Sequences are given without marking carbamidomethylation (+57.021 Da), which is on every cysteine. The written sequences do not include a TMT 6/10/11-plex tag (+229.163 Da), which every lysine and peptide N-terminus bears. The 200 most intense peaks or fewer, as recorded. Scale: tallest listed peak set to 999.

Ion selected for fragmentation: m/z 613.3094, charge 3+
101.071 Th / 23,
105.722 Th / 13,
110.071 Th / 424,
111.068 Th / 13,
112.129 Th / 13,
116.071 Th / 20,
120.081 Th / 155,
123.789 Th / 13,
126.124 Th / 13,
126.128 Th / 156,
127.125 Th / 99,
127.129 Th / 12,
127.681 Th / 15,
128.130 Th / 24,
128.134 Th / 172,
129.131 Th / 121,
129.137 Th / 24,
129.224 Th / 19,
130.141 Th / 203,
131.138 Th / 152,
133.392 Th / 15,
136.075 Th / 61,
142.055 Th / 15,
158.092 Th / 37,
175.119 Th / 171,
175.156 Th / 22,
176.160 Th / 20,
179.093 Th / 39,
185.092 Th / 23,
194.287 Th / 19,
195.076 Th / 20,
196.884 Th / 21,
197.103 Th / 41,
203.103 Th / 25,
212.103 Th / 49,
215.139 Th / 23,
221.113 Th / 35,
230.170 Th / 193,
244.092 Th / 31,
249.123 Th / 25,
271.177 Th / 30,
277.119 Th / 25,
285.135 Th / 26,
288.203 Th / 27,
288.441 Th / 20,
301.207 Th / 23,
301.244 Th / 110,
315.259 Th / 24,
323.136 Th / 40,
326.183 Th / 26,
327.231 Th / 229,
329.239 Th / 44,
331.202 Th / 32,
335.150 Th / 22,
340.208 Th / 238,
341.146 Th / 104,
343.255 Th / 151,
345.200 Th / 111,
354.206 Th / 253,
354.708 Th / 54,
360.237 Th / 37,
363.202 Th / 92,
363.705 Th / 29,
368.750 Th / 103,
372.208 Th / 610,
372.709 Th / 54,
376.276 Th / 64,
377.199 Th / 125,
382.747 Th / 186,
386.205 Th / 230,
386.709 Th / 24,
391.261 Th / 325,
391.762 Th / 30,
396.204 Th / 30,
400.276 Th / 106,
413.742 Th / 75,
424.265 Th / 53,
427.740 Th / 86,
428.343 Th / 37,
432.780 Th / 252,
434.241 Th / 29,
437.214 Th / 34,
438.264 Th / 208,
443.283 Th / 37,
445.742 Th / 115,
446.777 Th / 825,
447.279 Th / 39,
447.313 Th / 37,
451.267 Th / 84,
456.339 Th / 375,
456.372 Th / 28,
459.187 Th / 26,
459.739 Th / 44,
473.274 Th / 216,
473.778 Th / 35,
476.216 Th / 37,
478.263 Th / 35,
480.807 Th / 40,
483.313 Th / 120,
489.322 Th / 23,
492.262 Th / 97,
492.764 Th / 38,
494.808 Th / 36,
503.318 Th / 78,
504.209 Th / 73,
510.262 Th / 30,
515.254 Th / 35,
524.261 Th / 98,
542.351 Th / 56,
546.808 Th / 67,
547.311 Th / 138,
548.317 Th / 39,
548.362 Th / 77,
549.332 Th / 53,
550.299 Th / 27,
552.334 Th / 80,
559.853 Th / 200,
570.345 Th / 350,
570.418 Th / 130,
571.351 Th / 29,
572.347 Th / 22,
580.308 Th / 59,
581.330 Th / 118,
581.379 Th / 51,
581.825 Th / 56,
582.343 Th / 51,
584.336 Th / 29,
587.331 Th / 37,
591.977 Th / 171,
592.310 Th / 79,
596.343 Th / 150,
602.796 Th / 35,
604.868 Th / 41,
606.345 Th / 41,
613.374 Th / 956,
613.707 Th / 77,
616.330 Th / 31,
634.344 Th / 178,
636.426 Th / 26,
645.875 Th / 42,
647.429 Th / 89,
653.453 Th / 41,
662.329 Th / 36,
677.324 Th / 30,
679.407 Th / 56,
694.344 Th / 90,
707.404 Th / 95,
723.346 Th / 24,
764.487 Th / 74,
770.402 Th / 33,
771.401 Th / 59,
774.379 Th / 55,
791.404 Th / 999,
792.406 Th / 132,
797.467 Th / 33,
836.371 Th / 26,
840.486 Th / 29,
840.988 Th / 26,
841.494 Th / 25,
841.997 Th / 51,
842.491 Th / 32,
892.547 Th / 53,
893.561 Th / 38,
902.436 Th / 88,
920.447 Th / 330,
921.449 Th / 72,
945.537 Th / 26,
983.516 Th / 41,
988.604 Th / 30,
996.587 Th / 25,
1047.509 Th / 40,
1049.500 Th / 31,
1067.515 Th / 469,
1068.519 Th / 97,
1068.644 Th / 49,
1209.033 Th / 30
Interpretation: VAM[Oxidation]SHFEPNEYIR (confidence 0.99)
Elemental formula: C79[13C]4H125N20[15N]O24S | Calculated monoisotopic mass: 1836.9032 Da | Precursor error: +1.7 ppm | Bonds covered: 11 of 12 | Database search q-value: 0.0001 | Precursor neutral mass: 1836.906 Da | Residues the ladder does not order: P8-N9
Annotation: y1 (175.119) | y2 (288.203) | y3 (451.267) | y4 (580.308) | y6 (791.404) | y6 2+ (396.204) | y7 (920.447) | y8 (1067.515) | y9 2+ (602.796) | b1 (329.239) | b2 (400.276) | b3 (547.311) | b4 (634.344) | b5 (771.401) | b5 2+ (386.205) | b6 2+ (459.739) | b7 (1047.509) | b7 2+ (524.261) | y1-NH3 (158.092) | y2-NH3 (271.177) | y3-NH3 (434.241) | y5-NH3 (677.324) | y6-NH3 (774.379) | y7-H2O (902.436) | y8-H2O (1049.500) | b3-CH4SO (483.313) | b4-CH4SO (570.345) | b4-H2O (616.330) | b5-CH4SO (707.404) | b5-H2O 2+ (377.199) | b7-CH4SO (983.516) | b7-H2O 2+ (515.254) | a1 (301.244) | a4 (606.345) | parent-CH4SO 3+ (591.977) | int(EPN-H2O) (323.136) | int(EPN) (341.146) | int(PNEY) (504.209) | imm H (110.071) | imm F (120.081) | imm Y (136.075) | tag ion (230.170) | reporter (126.124) | reporter (126.128) | reporter (127.125) | reporter (127.129) | reporter (128.130) | reporter (128.134) | reporter (129.131) | reporter (129.137) | reporter (130.141) | reporter (131.138) | b5 2+ 13C (386.709) | b3 13C (548.317) | b4-CH4SO 13C (571.351) | parent-CH4SO 3+ 13C (592.310) | y6 13C (792.406) | y7 13C (921.449) | y8 13C (1068.519)

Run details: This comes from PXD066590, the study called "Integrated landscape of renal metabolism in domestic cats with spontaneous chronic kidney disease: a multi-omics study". The biological material was derived from Felis catus. Conditions of this sample: material: kidney medulla. Protein cleavage by trypsin. Instrument used: Orbitrap Fusion Lumos.